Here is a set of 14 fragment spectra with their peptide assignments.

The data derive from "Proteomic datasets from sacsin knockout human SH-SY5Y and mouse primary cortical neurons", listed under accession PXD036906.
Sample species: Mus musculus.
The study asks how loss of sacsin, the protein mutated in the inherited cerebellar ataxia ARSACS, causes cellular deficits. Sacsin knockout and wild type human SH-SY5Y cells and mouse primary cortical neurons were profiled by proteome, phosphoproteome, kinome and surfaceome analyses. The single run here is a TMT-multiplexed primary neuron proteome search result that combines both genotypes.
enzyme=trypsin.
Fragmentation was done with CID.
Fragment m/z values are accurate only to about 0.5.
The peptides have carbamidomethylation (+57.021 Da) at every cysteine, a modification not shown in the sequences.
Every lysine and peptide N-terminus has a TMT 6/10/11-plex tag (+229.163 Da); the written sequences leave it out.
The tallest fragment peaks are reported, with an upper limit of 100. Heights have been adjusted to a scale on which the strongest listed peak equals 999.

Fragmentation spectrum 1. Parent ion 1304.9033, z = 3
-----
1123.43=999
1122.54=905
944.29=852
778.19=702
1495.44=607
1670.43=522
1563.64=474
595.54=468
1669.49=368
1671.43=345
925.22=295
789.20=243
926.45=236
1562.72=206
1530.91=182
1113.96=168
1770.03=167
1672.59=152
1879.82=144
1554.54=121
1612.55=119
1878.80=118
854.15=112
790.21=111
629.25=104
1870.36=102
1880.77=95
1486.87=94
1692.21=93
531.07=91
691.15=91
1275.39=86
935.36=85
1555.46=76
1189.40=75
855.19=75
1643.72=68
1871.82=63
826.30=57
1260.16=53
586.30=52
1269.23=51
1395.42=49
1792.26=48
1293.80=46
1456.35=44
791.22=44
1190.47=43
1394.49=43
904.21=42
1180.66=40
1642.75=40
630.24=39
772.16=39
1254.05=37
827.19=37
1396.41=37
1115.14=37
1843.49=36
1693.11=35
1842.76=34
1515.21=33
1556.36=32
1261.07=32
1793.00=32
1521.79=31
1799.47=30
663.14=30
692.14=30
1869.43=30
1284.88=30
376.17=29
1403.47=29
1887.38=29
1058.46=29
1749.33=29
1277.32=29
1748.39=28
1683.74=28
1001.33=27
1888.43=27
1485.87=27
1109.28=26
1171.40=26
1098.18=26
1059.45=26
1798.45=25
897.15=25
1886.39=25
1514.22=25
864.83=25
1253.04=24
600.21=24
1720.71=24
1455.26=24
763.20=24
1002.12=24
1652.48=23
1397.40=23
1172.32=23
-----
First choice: TSLCYAPSWVCDGANDCGDYSDERDCPGVK
Probability: 0.99
Lower-ranked matches: none found
Annotated peaks:
376.17,y_1
629.25,y_4
789.20,y_5
904.21,y_6
1189.40,y_8
595.54,y_8++
944.29,y_14++
1001.33,y_15++
1058.46,y_16++
935.36,y_22+++
531.07,b_3
691.15,b_4
854.15,b_5
925.22,b_6
1109.28,b_8
1394.49,b_10
1562.72,b_25++
772.16,y_5-NH3
663.14,a_4
778.19,y_11++ or b_11++
1122.54,y_18++ or b_18++
1554.54,y_11 or b_11
1669.49,b_12 or y_12
630.24,y_4 isotope
692.14,b_4 isotope
790.21,y_5 isotope
855.19,b_5 isotope
1190.47,y_8 isotope

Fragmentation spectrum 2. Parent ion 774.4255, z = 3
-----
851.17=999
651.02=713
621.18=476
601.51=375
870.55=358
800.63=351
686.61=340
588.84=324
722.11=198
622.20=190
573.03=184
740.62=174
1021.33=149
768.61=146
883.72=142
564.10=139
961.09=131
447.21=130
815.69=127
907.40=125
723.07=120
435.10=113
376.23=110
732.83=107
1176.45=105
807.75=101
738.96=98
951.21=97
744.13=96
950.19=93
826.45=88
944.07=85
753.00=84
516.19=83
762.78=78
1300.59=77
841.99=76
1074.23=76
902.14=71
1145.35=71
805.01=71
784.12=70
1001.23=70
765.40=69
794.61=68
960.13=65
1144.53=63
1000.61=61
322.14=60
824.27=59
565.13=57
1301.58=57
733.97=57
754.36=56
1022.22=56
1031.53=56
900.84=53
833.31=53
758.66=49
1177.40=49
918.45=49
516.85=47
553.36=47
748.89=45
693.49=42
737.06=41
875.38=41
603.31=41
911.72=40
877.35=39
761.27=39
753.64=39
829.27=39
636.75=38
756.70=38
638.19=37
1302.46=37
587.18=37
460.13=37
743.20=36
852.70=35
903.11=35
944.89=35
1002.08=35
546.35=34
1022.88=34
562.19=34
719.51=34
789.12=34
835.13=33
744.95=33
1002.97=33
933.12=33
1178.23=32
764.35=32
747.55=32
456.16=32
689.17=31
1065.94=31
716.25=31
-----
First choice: LTPVDYLLGVADLTGELM[Oxidation]R
Probability: 0.99
Lower-ranked matches: none found
Annotated peaks:
435.10,y_3
564.10,y_4
621.18,y_5
722.11,y_6
950.19,y_8
1021.33,y_9
588.84,y_11++
918.45,b_6
1031.53,b_7
516.19,b_7++
1144.53,b_8
601.51,b_9++
1300.59,b_10
651.02,b_10++
686.61,b_11++
744.13,b_12++
800.63,b_13++
851.17,b_14++
944.07,b_16++
870.55,b_15-H2O++
768.61,precursor-H2O+++
565.13,y_4 isotope
622.20,y_5 isotope
723.07,y_6 isotope
1022.22,y_9 isotope
1301.58,b_10 isotope

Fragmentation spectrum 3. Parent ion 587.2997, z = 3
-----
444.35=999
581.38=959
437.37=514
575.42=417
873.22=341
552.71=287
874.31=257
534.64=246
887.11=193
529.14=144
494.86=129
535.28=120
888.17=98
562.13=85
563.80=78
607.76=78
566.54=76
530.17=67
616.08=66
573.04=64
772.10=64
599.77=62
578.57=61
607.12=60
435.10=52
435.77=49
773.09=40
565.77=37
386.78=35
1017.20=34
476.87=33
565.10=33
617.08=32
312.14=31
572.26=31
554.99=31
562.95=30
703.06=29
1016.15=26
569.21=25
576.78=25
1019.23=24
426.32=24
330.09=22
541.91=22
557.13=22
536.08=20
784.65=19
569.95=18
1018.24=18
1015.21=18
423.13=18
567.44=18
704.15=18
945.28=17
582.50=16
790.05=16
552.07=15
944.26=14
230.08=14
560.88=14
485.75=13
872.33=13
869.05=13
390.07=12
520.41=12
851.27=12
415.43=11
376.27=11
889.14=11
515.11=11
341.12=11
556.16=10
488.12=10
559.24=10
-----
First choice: CTAPLTPSSSPEQR
Probability: 0.99
Lower-ranked matches: none found
Annotated peaks:
703.06,y_6
887.11,y_8
444.35,y_8++
494.86,y_9++
599.77,y_11++
562.13,b_3
873.22,b_6
437.37,b_6++
529.14,y_4 or b_8++
581.38,precursor-H2O+++
562.95,b_3 isotope
888.17,y_8 isotope

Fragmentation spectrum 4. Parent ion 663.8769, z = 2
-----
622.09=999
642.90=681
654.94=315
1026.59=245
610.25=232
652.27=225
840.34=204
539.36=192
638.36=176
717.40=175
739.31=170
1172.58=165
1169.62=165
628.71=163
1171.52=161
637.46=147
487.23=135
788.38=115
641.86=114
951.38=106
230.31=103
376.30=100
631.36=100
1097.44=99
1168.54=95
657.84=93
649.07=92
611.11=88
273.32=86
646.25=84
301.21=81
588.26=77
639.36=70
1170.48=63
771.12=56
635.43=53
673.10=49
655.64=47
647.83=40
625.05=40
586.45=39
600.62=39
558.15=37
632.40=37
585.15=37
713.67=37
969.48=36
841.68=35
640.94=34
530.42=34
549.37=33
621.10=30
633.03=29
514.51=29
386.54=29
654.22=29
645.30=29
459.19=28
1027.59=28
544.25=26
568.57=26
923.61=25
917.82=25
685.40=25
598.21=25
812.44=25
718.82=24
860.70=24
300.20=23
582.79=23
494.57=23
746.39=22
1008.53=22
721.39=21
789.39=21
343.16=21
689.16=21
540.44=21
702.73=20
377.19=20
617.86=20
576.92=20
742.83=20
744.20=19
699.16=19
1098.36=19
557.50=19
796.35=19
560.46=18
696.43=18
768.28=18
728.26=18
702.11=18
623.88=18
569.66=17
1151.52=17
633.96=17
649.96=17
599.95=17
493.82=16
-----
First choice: AWTEAYK
Probability: 0.99
Lower-ranked matches: none found
Annotated peaks:
376.30,y_1
539.36,y_2
610.25,y_3
739.31,y_4
840.34,y_5
1026.59,y_6
301.21,b_1
487.23,b_2
588.26,b_3
717.40,b_4
788.38,b_5
951.38,b_6
721.39,y_4-H2O
1008.53,y_6-H2O
273.32,a_1
459.19,a_2
654.94,precursor-H2O++
377.19,y_1 isotope
540.44,y_2 isotope
611.11,y_3 isotope
789.39,b_5 isotope
1027.59,y_6 isotope

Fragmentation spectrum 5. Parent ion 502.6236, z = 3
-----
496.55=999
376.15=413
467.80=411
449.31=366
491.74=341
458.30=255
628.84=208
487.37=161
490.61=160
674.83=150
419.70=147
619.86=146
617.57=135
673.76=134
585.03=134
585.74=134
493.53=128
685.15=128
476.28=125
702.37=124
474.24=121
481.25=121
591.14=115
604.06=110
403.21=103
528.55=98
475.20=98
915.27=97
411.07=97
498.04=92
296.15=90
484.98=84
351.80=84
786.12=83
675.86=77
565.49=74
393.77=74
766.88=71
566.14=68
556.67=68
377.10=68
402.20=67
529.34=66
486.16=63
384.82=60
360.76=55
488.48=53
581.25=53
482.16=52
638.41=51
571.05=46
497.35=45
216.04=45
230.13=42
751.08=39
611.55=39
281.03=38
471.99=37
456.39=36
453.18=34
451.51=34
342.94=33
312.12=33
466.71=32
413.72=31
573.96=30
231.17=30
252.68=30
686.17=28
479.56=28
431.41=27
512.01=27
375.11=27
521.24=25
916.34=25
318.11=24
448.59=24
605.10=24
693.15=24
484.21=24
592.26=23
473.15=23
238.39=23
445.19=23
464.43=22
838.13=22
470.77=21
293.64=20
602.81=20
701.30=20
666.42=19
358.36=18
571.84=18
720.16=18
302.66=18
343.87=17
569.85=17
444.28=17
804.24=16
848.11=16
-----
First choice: EIGGVTESQK
Probability: 0.99
Lower-ranked matches: none found
Annotated peaks:
376.15,y_1
591.14,y_3
296.15,y_3++
411.07,y_5++
471.99,b_2
685.15,b_5
786.12,b_6
915.27,b_7
458.30,b_7++
449.31,b_7-H2O++
496.55,precursor-H2O+++
377.10,y_1 isotope
592.26,y_3 isotope
686.17,b_5 isotope
916.34,b_7 isotope

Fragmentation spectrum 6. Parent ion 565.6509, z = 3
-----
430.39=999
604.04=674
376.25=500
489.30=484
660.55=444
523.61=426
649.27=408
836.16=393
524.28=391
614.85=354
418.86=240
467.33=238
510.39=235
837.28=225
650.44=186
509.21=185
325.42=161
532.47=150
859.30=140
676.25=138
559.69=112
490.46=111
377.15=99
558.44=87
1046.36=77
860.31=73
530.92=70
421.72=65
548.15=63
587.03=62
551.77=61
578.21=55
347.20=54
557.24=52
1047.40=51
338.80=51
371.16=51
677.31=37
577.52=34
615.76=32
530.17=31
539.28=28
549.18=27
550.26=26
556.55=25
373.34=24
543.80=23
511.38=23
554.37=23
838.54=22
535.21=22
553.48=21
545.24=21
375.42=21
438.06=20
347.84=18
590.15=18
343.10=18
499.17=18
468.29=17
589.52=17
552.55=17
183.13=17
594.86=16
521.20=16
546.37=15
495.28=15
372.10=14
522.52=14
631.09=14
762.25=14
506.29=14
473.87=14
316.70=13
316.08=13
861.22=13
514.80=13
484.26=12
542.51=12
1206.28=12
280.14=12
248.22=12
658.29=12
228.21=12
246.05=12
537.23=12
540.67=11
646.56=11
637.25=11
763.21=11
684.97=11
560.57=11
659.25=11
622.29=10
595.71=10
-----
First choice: EGFLCPLCLK
Probability: 0.99
Lower-ranked matches: none found
Annotated peaks:
376.25,y_1
489.30,y_2
649.27,y_3
325.42,y_3++
859.30,y_5
430.39,y_5++
510.39,y_6++
676.25,b_4
836.16,b_5
418.86,b_5++
467.33,b_6++
1046.36,b_7
523.61,b_7++
604.04,b_8++
660.55,b_9++
558.44,y_7-NH3++
545.24,b_3-H2O
535.21,a_3
559.69,precursor-H2O+++
377.15,y_1 isotope
490.46,y_2 isotope
650.44,y_3 isotope
677.31,b_4 isotope
837.28,b_5 isotope
860.31,y_5 isotope
1047.40,b_7 isotope

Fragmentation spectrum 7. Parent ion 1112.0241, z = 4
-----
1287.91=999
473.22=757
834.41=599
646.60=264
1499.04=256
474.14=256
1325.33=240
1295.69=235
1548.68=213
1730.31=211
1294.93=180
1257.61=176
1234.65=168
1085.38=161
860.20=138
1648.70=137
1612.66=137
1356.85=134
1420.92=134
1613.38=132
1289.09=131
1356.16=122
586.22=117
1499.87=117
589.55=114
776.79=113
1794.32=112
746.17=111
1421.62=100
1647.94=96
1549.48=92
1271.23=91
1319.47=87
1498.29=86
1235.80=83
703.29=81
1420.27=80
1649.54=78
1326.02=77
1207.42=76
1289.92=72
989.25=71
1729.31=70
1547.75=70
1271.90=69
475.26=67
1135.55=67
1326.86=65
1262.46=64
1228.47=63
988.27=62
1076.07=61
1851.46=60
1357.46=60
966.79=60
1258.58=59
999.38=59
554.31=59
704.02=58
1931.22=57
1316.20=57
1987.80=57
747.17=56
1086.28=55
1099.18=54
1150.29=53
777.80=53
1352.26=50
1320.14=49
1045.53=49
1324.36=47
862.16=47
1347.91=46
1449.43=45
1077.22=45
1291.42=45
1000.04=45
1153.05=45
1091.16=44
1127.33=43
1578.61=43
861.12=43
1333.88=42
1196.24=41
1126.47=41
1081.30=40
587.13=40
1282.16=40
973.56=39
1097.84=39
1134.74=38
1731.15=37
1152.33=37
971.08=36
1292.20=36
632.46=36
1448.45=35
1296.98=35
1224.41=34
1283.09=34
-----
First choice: YEVSHDFAINFNPEDDECEGIQGVVEAYQNCLPK
Probability: 0.99
Lower-ranked matches: none found
Annotated peaks:
473.22,y_2
586.22,y_3
746.17,y_4
860.20,y_5
988.27,y_6
554.31,b_7++
589.55,b_8++
1291.42,b_9
646.60,b_9++
703.29,b_10++
776.79,b_11++
1126.47,b_17++
1271.23,b_19++
1356.16,b_21++
1420.27,b_22++
1448.45,b_23++
1498.29,b_24++
1547.75,b_25++
1612.66,b_26++
1647.94,b_27++
1729.31,b_28++
1648.70,b_12-H2O
474.14,y_2 isotope
587.13,y_3 isotope
747.17,y_4 isotope
861.12,y_5 isotope

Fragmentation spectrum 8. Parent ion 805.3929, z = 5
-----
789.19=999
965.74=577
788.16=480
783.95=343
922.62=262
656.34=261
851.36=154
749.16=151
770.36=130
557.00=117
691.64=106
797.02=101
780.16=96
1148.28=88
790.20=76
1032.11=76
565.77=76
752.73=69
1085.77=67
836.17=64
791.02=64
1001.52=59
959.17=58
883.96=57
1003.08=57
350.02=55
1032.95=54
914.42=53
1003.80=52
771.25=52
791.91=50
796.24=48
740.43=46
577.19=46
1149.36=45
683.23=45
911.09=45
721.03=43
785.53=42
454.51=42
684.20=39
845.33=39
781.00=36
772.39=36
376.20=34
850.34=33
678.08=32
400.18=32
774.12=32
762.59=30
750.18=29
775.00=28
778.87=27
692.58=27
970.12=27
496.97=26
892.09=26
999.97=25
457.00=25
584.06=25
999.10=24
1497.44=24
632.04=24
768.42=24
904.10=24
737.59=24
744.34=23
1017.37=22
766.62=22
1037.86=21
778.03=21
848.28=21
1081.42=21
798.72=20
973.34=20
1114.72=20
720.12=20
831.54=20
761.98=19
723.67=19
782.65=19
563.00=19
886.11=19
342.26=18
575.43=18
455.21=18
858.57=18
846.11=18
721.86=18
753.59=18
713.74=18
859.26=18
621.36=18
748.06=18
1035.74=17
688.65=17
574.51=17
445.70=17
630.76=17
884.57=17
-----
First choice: GLPWSCSIEDVQNFLSDCTIHDGVAGVHFIYTR
Probability: 0.90
Lower-ranked matches: none found
Annotated peaks:
400.18,b_2
770.36,b_5
1017.37,b_7
771.25,b_5 isotope

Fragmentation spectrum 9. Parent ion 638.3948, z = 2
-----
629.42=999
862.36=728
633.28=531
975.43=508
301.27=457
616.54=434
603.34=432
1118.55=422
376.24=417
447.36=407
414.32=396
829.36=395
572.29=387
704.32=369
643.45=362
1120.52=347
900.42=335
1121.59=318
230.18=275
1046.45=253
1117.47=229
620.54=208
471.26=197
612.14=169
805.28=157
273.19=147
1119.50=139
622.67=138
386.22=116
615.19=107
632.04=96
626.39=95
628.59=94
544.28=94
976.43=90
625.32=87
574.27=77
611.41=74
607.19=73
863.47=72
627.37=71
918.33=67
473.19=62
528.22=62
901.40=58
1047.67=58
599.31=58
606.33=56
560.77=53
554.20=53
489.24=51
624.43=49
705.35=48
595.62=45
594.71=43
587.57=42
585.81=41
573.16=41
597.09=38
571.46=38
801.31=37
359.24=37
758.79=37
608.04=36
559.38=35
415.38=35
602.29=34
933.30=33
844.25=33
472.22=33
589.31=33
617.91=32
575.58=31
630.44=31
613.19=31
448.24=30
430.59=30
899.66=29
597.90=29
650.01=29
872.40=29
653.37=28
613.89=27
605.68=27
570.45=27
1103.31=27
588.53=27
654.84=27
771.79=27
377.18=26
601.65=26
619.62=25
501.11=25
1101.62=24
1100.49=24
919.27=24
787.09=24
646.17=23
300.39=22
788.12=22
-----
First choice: ALGTAWAK
Probability: 0.99
Lower-ranked matches: none found
Annotated peaks:
376.24,y_1
447.36,y_2
633.28,y_3
704.32,y_4
805.28,y_5
862.36,y_6
975.43,y_7
301.27,b_1
414.32,b_2
471.26,b_3
572.29,b_4
643.45,b_5
829.36,b_6
900.42,b_7
359.24,y_1-NH3
554.20,b_4-H2O
625.32,b_5-H2O
273.19,a_1
386.22,a_2
544.28,a_4
615.19,y_3-H2O or a_5
629.42,precursor-H2O++
377.18,y_1 isotope
415.38,b_2 isotope
448.24,y_2 isotope
472.22,b_3 isotope
573.16,b_4 isotope
705.35,y_4 isotope
863.47,y_6 isotope
901.40,b_7 isotope
976.43,y_7 isotope

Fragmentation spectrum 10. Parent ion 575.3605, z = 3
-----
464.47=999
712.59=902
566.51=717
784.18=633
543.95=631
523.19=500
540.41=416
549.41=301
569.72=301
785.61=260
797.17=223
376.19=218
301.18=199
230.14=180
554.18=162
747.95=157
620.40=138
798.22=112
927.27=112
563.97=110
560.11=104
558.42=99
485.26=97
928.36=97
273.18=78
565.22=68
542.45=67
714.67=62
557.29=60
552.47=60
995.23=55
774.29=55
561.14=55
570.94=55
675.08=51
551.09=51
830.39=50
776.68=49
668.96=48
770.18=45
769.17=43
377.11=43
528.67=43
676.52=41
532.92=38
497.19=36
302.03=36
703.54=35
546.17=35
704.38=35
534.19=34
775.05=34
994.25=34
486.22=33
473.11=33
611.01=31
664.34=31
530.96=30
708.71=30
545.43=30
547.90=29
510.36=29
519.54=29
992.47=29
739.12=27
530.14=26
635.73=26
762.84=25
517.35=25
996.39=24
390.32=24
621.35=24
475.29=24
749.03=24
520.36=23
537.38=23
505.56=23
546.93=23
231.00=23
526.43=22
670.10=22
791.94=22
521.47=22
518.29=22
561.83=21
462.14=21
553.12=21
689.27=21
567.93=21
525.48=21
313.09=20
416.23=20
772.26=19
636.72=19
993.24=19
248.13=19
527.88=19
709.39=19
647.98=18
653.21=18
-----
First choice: APSPSQPPKK
Probability: 0.98
Lower-ranked matches: none found
Annotated peaks:
376.19,y_1
464.47,y_4++
620.40,y_7++
712.59,y_9++
301.18,b_1
485.26,b_3
273.18,a_1
554.18,a_4
377.11,y_1 isotope
486.22,b_3 isotope

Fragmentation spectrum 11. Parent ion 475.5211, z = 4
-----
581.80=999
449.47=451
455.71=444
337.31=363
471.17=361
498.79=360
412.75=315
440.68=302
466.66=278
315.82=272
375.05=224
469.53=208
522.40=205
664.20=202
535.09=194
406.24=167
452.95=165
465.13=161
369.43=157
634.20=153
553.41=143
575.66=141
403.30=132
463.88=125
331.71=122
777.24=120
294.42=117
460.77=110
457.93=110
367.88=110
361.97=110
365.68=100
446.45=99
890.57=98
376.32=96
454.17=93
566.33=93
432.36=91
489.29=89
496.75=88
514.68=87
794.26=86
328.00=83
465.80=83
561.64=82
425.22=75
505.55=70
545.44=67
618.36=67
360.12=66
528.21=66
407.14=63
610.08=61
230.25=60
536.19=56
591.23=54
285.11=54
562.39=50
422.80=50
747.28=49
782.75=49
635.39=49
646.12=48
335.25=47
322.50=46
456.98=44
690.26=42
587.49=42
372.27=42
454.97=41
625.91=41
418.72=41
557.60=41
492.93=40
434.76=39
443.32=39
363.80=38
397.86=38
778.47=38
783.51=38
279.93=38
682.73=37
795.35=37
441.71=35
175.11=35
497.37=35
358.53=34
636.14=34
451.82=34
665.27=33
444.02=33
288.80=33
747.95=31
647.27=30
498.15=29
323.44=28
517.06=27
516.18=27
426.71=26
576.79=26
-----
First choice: RKHELLEEACR
Probability: 0.99
Lower-ranked matches: none found
Annotated peaks:
175.11,y_1
406.24,y_3
535.09,y_4
664.20,y_5
777.24,y_6
890.57,y_7
440.68,b_3++
375.05,b_5+++
412.75,b_6+++
455.71,b_7+++
498.79,b_8+++
471.17,precursor-H2O++++
407.14,y_3 isotope
536.19,y_4 isotope
665.27,y_5 isotope

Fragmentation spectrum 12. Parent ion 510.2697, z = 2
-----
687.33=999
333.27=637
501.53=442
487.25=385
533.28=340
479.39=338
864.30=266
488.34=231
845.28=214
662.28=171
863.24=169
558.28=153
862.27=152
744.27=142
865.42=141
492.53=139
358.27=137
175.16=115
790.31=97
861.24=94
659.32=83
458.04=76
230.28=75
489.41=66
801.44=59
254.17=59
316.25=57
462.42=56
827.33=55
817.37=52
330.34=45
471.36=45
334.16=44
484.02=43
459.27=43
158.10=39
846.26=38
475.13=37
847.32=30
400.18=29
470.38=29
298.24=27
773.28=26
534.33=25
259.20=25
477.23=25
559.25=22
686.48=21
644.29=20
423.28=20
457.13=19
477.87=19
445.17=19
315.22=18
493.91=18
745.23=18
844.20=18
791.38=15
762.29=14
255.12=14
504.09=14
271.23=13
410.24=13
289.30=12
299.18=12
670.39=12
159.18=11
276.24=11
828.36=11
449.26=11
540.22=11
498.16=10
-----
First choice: QEAEGTR
Probability: 0.99
Lower-ranked matches: none found
Annotated peaks:
175.16,y_1
333.27,y_3
533.28,y_5
662.28,y_6
358.27,b_1
487.25,b_2
558.28,b_3
687.33,b_4
744.27,b_5
845.28,b_6
158.10,y_1-NH3
259.20,y_2-NH3
644.29,y_6-H2O
827.33,b_6-H2O
330.34,a_1
659.32,a_4
817.37,a_6
501.53,precursor-H2O++
534.33,y_5 isotope
559.25,b_3 isotope
745.23,b_5 isotope
846.26,b_6 isotope

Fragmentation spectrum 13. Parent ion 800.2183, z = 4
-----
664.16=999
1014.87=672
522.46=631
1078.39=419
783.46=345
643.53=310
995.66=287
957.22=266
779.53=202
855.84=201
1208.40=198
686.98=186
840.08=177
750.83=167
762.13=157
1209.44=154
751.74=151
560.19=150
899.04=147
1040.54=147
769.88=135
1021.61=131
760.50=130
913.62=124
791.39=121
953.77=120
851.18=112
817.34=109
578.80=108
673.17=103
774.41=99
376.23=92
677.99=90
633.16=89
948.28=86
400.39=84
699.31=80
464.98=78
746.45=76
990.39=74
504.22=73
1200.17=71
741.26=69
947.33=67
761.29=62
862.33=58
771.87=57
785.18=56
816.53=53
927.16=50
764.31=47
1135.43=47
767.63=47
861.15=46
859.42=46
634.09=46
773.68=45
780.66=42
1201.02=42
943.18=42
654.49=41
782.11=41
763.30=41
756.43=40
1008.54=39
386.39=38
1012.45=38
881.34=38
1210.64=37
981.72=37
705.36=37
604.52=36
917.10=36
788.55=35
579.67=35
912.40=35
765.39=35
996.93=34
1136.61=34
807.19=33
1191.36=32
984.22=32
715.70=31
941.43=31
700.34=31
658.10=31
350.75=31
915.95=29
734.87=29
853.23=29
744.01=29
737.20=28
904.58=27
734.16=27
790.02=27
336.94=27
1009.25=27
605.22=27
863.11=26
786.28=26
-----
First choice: KLVEDLESFLKPYSVEEQK
Probability: 0.99
Lower-ranked matches: none found
Annotated peaks:
376.23,y_1
504.22,y_2
1208.40,y_8
783.46,y_9++
840.08,y_10++
913.62,y_11++
957.22,y_12++
1021.61,y_13++
1078.39,y_14++
1200.17,y_16++
400.39,b_3++
522.46,b_5++
578.80,b_6++
643.53,b_7++
686.98,b_8++
760.50,b_9++
817.34,b_10++
995.66,b_11++
664.16,b_11+++
899.04,b_17+++
948.28,y_12-H2O++ or y_6
1209.44,y_8 isotope

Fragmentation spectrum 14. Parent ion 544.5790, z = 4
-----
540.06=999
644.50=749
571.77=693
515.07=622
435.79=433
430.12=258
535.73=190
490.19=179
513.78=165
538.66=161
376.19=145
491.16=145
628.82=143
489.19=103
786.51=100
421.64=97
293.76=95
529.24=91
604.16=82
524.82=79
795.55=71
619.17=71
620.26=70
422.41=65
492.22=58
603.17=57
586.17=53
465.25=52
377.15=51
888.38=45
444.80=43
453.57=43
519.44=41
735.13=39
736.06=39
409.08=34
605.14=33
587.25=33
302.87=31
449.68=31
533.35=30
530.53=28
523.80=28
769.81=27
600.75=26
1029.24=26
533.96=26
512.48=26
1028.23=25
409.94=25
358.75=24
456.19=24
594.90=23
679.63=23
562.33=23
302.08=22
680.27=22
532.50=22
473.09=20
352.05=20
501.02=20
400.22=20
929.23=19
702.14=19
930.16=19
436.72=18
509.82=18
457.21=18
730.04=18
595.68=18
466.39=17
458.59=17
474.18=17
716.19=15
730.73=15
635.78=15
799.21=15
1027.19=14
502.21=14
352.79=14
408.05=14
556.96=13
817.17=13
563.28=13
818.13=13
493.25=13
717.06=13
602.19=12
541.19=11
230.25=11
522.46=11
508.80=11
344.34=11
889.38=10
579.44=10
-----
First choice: IIYPTAPSRPYTPLK
Probability: 0.99
Lower-ranked matches: none found
Annotated peaks:
376.19,y_1
489.19,y_2
586.17,y_3
293.76,y_3++
644.50,y_9++
430.12,y_9+++
456.19,b_2
619.17,b_3
888.38,b_6
795.55,b_12++
786.51,b_12-H2O++
540.06,precursor-H2O++++
377.15,y_1 isotope
889.38,b_6 isotope